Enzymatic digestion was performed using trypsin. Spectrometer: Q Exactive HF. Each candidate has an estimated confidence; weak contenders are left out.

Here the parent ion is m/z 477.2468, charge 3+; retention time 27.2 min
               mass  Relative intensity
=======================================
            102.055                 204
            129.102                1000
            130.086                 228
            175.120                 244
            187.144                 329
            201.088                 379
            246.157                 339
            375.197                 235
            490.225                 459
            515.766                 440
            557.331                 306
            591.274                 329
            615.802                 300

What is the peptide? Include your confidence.
KTLVDPNATDEAR
P(correct): 0.99

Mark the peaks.
175.120 = y1, 246.157 = y2, 375.197 = y3, 490.225 = y4, 591.274 = y5, 557.331 = b5, 102.055 = imm E

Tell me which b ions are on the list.
b5.